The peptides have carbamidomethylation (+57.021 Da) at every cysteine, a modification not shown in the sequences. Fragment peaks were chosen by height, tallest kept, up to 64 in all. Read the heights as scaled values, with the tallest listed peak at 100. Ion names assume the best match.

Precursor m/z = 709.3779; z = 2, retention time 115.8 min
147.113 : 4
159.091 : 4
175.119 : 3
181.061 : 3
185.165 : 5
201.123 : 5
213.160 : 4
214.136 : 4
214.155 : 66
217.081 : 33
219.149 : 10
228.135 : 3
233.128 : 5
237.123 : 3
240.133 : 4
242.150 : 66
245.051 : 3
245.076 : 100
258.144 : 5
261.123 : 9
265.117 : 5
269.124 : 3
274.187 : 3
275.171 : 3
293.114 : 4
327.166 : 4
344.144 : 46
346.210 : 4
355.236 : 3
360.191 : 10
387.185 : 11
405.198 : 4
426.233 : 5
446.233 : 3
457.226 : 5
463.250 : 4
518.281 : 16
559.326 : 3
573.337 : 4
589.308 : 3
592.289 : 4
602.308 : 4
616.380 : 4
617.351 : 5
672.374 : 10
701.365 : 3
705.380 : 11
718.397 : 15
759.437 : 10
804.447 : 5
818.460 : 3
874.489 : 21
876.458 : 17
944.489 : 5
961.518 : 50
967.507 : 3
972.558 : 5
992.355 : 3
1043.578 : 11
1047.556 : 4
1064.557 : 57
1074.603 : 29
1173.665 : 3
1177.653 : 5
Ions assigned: y1+ = 147.113 | internal VL-CO = 185.165 | internal LS = 201.123 | internal VL = 213.160 | a2+ = 217.081 | b2+ = 245.076 | y2-H2O+ = 258.144 | b3+ = 344.144 | y3-H2O+ = 387.185 | y3+ = 405.198 | b4+ = 457.226 | y4+ = 518.281 | y5+ = 617.351 | y6-NH3+ = 701.365 | y6+ = 718.397 | y8+ = 874.489 | y9-NH3+ = 944.489 | y9+ = 961.518 | y10+ = 1074.603 | y11+ = 1173.665
Leading candidate: DEVLSGVTVLEEK
Confidence: 0.99
Molecular formula: C61H104N14O24; Calculated monoisotopic mass: 1416.7348 Da; Precursor error: +4.6 ppm; Protein match: Putative siderophore biosynthesis protein IucC (iucC, Q6MMQ2); Protein positions: 317-329; Organism: Bdellovibrio bacteriovorus; Neutral mass: 1416.741 Da; Residues whose order the peaks leave open: D1-E2, G6-V7

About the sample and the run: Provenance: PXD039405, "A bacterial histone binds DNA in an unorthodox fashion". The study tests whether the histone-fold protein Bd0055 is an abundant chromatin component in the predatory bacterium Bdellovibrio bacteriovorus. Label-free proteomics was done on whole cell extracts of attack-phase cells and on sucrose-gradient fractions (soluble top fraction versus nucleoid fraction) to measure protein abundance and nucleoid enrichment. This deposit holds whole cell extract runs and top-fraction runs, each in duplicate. Conditions of this sample: organism: Bdellovibrio bacteriovorus; material: cells; extract: whole cell extract; method: Q Exactive, HCD, 120 min gradient. Protease for the digest: trypsin. Fragmentation was carried out by HCD.